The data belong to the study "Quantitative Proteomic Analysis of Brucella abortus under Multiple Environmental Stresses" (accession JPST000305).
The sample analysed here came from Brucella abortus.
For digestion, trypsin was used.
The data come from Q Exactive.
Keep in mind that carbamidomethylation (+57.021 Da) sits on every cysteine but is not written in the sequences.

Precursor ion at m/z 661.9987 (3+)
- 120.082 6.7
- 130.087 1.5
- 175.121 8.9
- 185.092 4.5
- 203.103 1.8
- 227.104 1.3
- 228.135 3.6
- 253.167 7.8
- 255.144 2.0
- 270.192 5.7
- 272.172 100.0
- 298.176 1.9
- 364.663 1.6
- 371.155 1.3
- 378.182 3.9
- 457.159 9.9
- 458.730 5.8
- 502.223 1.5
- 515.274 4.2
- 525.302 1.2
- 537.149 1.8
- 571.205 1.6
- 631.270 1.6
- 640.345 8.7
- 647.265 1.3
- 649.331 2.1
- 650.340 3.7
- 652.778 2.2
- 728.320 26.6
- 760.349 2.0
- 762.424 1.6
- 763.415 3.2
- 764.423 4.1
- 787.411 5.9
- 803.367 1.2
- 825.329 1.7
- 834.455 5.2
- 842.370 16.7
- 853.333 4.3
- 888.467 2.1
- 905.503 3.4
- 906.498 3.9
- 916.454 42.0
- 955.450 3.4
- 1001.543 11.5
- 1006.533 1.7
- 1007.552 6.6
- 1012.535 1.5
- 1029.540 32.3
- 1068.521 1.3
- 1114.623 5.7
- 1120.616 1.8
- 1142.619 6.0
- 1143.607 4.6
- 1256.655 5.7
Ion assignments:
  175.12 y1
  272.17 y2
  502.22 y4
  631.27 y5
  728.32 y6
  364.66 y6 2+
  842.37 y7
  955.45 y8
  1068.52 y9
  270.19 b2
  640.35 b6
  787.41 b7
  916.45 b8
  458.73 b8 2+
  1029.54 b9
  515.27 b9 2+
  1142.62 b10
  1256.66 b11
  255.14 y2-NH3
  825.33 y7-NH3
  253.17 b2-NH3
  1001.54 a9
  1114.62 a10
  227.10 int(PE)
  228.14 int(IN)
  371.16 int(PGTD)
  457.16 int(PEDD)
  647.27 int(PGTDFE)
  120.08 Imm-F
Rank 1: IRPGTDFELINPEDDPR (almost certain, 99%)
Chemical formula: C86H134N24O30
Theoretical neutral mass: 1982.9698 Da
Mass error: +2.3 ppm
Share of listed intensity explained: 82%
Bond coverage: 11 of 16
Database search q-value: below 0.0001
Species: Brucella abortus
Precursor neutral mass: 1982.974 Da
Order taken from the database: I1-R2, P3-D6